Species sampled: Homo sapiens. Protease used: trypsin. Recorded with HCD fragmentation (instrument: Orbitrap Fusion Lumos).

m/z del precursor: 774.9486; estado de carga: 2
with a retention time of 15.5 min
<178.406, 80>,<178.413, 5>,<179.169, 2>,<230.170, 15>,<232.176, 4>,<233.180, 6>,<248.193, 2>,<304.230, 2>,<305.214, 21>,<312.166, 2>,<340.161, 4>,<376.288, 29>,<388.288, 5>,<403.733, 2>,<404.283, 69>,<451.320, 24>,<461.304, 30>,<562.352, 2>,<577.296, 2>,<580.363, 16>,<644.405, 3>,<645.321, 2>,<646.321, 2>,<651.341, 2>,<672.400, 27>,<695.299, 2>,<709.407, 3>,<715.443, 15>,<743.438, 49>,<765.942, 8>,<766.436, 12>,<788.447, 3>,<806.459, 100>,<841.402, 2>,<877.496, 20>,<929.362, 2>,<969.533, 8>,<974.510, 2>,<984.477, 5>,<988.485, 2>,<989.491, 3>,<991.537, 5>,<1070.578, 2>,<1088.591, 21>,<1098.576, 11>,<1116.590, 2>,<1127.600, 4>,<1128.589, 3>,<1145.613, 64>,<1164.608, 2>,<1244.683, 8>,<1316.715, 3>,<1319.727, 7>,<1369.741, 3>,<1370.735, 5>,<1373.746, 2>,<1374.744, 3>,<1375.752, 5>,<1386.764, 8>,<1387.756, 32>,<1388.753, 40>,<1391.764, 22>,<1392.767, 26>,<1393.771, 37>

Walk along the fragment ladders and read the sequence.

Since the precursor at m/z 774.9486 has charge 2+, its neutral mass is 1547.883 Da.

The y series is read from the C-terminus and starts from water plus a proton (19.018):
y1 451.320: +432.302 = K(+304.21)
y2 580.363: +129.043 = E
y3 709.407: +129.044 = E
y4 806.459: +97.052 = P
y5 877.496: +71.037 = A
y6 991.537: +114.041 = N
y7 1088.591: +97.054 = P
y8 1145.613: +57.022 = G
Going from the last y ion to the whole peptide (MH+): 403.28 = V with the terminal +304.21

In the b series, reading runs from the N-terminus and begins at a proton (1.007):
b1 404.283: +403.276 = V with the terminal +304.21
b2 461.304: +57.021 = G
b4 672.400: +211.096 = a gap that could be N + P
b5 743.438: +71.038 = A
b7 969.533: +226.095 = a gap that could be E + P
b8 1098.576: +129.043 = E
MH+ - H2O - last b ion: 432.30 = K(+304.21)

The match is [+304.2071]-VGPNAPEEK[+304.2071] (calculated mass 1547.880 Da).

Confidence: 0.99
Assignments: y4 806.459, b1 404.283, y8 1145.613, b5 743.438, b2 461.304, a1 376.288, b4 672.400, y1 451.320, tag ion 305.214, y7 1088.591, y5 877.496, y2 580.363, a5 715.443, precursor-NH3++ 766.436, b8 1098.576, b7 969.533, precursor-H2O++ 765.942, y6 991.537, y8-H2O 1127.600, internal GPNA 340.161, a4 644.405, y3 709.407, y8-NH3 1128.589, y4-H2O 788.447, y6-NH3 974.510, y7-H2O 1070.578, y4++ 403.733, y2-H2O 562.352